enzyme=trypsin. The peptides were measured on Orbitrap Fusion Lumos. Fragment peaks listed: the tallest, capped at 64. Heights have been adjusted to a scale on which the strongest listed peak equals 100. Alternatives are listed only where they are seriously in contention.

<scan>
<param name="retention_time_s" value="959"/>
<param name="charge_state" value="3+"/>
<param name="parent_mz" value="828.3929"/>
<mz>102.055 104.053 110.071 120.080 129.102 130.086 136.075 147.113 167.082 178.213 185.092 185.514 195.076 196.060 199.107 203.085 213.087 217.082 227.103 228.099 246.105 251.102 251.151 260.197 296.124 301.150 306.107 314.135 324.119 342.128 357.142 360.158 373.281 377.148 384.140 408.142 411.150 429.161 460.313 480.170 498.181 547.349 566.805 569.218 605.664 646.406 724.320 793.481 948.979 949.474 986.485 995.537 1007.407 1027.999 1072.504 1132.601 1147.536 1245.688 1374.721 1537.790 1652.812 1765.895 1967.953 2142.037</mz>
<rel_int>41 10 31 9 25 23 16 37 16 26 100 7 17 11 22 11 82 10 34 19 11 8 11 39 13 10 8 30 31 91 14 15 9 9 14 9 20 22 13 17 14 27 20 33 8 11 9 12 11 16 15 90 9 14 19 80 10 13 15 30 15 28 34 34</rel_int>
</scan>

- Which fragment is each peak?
  a2+ = 185.092; b3+ = 342.128; y9+ = 995.537; b2+ = 213.087; y10+ = 1132.601; immonium E = 102.055; y2+ = 260.197; y1+ = 147.113; y17+ = 1967.953; int(PE) = 227.103; y19+ = 2142.037; b6-H2O+ = 569.218; immonium H = 110.071; b3-H2O+ = 324.119; y13+ = 1537.790; a3+ = 314.135; y15+ = 1765.895; y5+ = 547.349; y1-H2O+ = 129.102; y1-NH3+ = 130.086; b4+ = 429.161; int(PE-CO) = 199.107; y10++ = 566.805; b4-H2O+ = 411.150; b2-H2O+ = 195.076; y16++ iso1 = 949.474; immonium Y = 136.075; int(MLD) = 360.158; y12+ = 1374.721; y14+ = 1652.812; y18++ = 1027.999; b5-H2O+ = 498.181; y11+ = 1245.688; y4+ = 460.313; y7+ = 793.481; int(LH) = 251.151; y6+ = 646.406; y16++ = 948.979; int(AM) = 203.085; immonium M = 104.053; int(ES) = 217.082; int(SSAM) = 377.148; immonium F = 120.080; y3+ = 373.281; int(DYE) = 408.142

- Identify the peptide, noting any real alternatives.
  1) DPESSAMLDYELHSDFVSSLIK (confidence 99%)

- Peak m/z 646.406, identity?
  m/z 646.406 is assigned as y6+, that is, the last 6 residues (VSSLIK), charge 1+.

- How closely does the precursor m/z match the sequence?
  Compared with the calculated m/z (828.3931), the error amounts to -0.2 ppm.